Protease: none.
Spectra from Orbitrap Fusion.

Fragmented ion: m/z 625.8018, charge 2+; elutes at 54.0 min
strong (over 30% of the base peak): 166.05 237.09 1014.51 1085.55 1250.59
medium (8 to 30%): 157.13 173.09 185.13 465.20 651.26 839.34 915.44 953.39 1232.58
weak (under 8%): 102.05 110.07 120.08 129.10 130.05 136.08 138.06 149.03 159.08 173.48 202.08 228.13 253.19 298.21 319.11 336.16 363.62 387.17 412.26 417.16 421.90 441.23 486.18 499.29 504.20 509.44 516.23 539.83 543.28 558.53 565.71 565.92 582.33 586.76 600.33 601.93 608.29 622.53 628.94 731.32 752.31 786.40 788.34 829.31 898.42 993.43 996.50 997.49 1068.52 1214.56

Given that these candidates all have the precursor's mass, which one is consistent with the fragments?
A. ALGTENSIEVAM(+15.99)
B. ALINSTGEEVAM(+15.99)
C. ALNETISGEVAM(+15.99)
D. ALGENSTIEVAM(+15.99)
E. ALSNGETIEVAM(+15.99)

The answer is B, ALINSTGEEVAM(+15.99). For the b and y ions, the match counts are 9 for A, 17 for B, 9 for C, 9 for D and 9 for E.

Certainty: high
Peak assignments:
* 166.05 = y1
* 237.09 = y2
* 336.16 = y3
* 465.20 = y4
* 651.26 = y6
* 752.31 = y7
* 839.34 = y8
* 953.39 = y9
* 185.13 = b2
* 298.21 = b3
* 412.26 = b4
* 499.29 = b5
* 600.33 = b6
* 786.40 = b8
* 915.44 = b9
* 1014.51 = b10
* 1085.55 = b11
* 173.09 = y2-CH4SO
* 582.33 = b6-H2O
* 898.42 = b9-NH3
* 996.50 = b10-H2O
* 997.49 = b10-NH3
* 1068.52 = b11-NH3
* 157.13 = a2
* 1250.59 = p
* 159.08 = int TG
* 202.08 = int NS
* 228.13 = int IN
* 417.16 = int TGEE
* 102.05 = imm E